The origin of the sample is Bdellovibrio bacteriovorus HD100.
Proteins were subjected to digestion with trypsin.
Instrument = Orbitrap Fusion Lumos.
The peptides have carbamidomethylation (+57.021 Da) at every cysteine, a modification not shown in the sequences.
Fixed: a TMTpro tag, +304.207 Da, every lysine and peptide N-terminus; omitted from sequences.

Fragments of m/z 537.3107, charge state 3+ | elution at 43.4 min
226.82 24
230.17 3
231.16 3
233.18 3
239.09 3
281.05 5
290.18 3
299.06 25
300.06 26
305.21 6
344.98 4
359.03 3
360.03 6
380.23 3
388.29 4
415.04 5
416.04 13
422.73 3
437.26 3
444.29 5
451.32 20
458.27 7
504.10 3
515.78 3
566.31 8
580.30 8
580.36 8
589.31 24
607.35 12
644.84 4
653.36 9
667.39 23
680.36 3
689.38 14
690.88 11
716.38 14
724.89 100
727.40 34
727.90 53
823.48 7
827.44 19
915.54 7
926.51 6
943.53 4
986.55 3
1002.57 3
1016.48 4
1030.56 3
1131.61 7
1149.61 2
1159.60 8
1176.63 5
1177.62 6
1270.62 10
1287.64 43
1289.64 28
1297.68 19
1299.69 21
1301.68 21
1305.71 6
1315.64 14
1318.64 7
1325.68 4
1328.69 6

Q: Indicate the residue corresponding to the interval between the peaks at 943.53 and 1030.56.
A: Gap: 87.03 | Match: serine (S) | Residue mass: 87.03

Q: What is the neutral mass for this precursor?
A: Take the m/z, subtract 1.00728, multiply what remains by 3, and you get 1608.910 Da.

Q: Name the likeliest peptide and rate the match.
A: RYYGVSEK (99%)

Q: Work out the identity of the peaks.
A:
b1²⁺	231.16
whole tag	305.21
b4²⁺	422.73
y1	451.32
b6²⁺	515.78
y7-H2O²⁺	566.31
b7²⁺	580.30
y2	580.36
b2-NH3	607.35
y3	667.39
y5	823.48
b4-NH3	827.44
a5	915.54
b5-NH3	926.51
b5	943.53
y6	986.55
a6	1002.57
b6	1030.56
y7-H2O	1131.61
y7	1149.61
b7	1159.60

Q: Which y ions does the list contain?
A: y1, y2, y3, y5, y6 and y7.

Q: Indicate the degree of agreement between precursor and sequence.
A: The calculated m/z comes out at 537.3113, for an error of -1.1 ppm.